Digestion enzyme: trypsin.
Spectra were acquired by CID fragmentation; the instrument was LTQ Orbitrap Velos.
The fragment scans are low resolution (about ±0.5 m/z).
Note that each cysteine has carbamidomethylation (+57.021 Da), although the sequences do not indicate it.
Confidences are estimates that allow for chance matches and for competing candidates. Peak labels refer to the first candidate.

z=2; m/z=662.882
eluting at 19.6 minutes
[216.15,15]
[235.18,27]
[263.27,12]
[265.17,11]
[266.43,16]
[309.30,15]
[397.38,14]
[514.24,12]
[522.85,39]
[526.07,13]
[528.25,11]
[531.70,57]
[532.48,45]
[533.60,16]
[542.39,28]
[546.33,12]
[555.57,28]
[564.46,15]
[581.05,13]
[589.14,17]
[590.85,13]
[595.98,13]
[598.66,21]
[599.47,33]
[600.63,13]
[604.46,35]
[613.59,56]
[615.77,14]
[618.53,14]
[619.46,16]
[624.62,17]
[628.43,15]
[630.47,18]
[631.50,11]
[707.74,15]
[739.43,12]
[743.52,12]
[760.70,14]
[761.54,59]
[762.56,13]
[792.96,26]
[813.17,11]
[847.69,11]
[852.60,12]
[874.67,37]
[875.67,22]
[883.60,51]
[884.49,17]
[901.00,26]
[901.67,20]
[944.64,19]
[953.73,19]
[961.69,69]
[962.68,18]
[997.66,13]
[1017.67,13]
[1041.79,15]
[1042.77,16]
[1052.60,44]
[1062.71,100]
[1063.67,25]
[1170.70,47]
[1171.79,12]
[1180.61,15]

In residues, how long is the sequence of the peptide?
A total of 11 residues.

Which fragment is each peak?
y3 +LEK[Label:13C(6)15N(2)]	397.38
y6 +NNK[Label:13C(6)15N(2)]	761.54
y7 +L	874.67
y8 +S	961.69
y9 +T	1062.71
y9^2	531.70
y10^2 +Y	613.59
b2 +VY	263.27
b5 +TSL	564.46
b9	1041.79
b10 +E	1170.70
y5-NH3	630.47
y6-H2O	743.52
y8-NH3	944.64
b5-H2O	546.33
a2	235.18
y6 13C	762.56
y7 13C	875.67
y8 13C	962.68
y9 13C	1063.67
b10 13C	1171.79

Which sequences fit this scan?
VYTSLNNK[Label:13C(6)15N(2)]LEK[Label:13C(6)15N(2)]
Chance of being right: 0.99
Could also be: none found

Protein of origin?
Telomere-associated protein RIF1 (Rif1, Q6PR54), residues 874 to 884.

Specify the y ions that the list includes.
y3, y6, y7, y8, y9 and y10.